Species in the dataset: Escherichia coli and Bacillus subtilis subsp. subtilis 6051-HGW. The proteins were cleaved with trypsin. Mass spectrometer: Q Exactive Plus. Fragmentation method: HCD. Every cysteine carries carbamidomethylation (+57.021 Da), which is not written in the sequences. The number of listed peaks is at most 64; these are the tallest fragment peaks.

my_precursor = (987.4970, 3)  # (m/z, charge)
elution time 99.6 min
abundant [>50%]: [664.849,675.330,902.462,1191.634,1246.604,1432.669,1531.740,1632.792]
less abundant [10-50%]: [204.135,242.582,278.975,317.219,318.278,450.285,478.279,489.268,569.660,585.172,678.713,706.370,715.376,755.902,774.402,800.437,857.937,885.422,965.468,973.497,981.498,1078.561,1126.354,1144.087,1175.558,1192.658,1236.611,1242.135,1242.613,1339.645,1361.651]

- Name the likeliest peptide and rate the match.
  GLLGHSDADVLLHTVADACLGAVGEGDIGK - near certain, 99%

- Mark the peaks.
  y(2)+ 204.135 | y(3)+ 317.219 | y(5)+ 489.268 | y(7)+ 675.330 | y(8)+ 774.402 | y(10)+ 902.462 | y(12)+ 1175.558 | y(13)+ 1246.604 | y(14)+ 1361.651 | y(15)+ 1432.669 | y(16)+ 1531.740 | y(17)+ 1632.792 | y(18)++ 885.422 | b(5)+ 478.279 | b(10)+ 965.468 | b(11)+ 1078.561 | b(12)+ 1191.634 | b(13)++ 664.849 | b(14)++ 715.376 | b(16)++ 800.437 | b(17)++ 857.937 | b(25)++ 1236.611 | b(14)-H2O++ 706.370 | b(15)-H2O++ 755.902 | a(5)+ 450.285 | parent-H2O+++ 981.498

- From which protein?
  2-C-methyl-D-erythritol 2,4-cyclodiphosphate synthase (ispF, Q06756, Bacillus subtilis), residues 31 to 60.

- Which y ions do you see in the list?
  y2, y3, y5, y7, y8, y10, y12, y13, y14, y15, y16, y17 and y18.

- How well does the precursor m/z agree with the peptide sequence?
  The theoretical m/z is 987.4976, which gives an error of -0.6 ppm.